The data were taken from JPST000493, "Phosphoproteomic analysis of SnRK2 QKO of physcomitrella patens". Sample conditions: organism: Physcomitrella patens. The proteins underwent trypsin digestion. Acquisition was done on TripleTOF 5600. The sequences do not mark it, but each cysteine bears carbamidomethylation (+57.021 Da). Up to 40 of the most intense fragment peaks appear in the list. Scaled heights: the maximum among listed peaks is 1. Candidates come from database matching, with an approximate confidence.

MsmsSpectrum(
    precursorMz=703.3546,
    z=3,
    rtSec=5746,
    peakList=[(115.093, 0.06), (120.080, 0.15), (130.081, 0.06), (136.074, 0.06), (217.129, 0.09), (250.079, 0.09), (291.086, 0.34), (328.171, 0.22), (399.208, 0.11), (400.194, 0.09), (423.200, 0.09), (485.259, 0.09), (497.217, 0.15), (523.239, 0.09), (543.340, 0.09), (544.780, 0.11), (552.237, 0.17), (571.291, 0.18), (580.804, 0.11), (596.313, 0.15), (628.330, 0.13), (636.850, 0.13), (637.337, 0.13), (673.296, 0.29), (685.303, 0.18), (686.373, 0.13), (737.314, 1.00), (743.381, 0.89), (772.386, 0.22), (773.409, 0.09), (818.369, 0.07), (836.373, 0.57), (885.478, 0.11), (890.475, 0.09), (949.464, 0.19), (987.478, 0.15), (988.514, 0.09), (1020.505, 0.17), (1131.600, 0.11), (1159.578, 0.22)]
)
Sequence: GDARPVFPFTAIVGQEEM(+15.99)K (90%)
PTMs: oxidation on M18
Formula: C94H146N24O29S
Theoretical neutral mass: 2107.0408 Da
Precursor mass error: +0.5 ppm
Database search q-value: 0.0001
Precursor neutral mass: 2107.042 Da
Order not shown by the fragments: G1-R4, P5-V6, P8-T10, G14-Q15, E16-K19
Ion assignments: 737.314 (y6) | 743.381 (b7) | 836.373 (y7) | 772.386 (y7-CH4SO) | 1159.578 (b11) | 949.464 (y8) | 571.291 (b11-H2O(2+)) | 1020.505 (y9) | 552.237 (y4) | 120.080 (imm F) | 596.313 (b6) | 628.330 (b12-NH3(2+)) | 636.850 (b12(2+)) | 686.373 (b13(2+)) | 544.780 (b10(2+)) | 1131.600 (a11) | 400.194 (b4) | 818.369 (y7-H2O)